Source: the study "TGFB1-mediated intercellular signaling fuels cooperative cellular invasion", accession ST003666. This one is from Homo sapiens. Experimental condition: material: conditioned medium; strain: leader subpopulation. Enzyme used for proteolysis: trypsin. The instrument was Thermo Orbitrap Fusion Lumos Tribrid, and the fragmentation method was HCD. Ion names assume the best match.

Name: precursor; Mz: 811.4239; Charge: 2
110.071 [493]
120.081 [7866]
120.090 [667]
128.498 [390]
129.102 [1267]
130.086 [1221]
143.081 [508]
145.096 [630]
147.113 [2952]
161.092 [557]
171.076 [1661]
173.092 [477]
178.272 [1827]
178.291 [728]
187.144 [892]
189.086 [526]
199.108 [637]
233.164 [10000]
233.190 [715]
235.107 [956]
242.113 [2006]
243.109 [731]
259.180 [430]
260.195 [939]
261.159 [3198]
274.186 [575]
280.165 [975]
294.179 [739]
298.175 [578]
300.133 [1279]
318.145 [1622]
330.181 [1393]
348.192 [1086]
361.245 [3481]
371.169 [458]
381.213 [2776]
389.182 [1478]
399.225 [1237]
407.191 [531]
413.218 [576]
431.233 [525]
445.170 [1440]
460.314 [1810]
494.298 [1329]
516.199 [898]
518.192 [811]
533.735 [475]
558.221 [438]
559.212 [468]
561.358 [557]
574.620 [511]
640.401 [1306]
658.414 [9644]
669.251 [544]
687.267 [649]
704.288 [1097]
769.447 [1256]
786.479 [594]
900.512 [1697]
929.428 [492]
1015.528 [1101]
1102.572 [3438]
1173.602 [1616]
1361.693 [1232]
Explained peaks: 147.113 y1 +K | 260.195 y2 +I | 361.245 y3 +T | 460.314 y4 +V | 561.358 y5 +T | 658.414 y6 +P | 786.479 y7 +Q | 900.512 y8 +N | 1015.528 y9 +D | 1102.572 y10 +S | 1173.602 y11 +A | 1361.693 y13 +ST | 261.159 b2 +IF | 348.192 b3 +S | 129.102 y1-H2O | 130.086 y1-NH3 | 640.401 y6-H2O | 769.447 y7-NH3 | 330.181 b3-H2O | 431.233 b4-H2O | 233.164 a2 | 145.096 int. TA-CO | 161.092 int. ST-CO | 171.076 int. ST-H2O | 173.092 int. TA | 189.086 int. ST | 199.108 int. PT | 235.107 int. FS | 243.109 int. NQ | 280.165 int. PTV-H2O | 298.175 int. PTV | 399.225 int. PTVT | 407.191 int. FSTA | 445.170 int. SDNQ | 120.081 imm. F
Peptide: IFSTASDNQPTVTIK
Reliability: 0.99
Alternative assignments: none close
Modified residues: none | Elemental formula: C71H116N18O25 | Error: -1.6 ppm | Intensity explained: 73% | Bond coverage: 13 of 14 | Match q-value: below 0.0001 | From protein: Endoplasmic reticulum chaperone BiP (HSPA5, P11021) | Position in protein: 450-464 | Species: Homo sapiens | Precursor neutral mass: 1620.833 Da | Order not shown by the fragments: I1-F2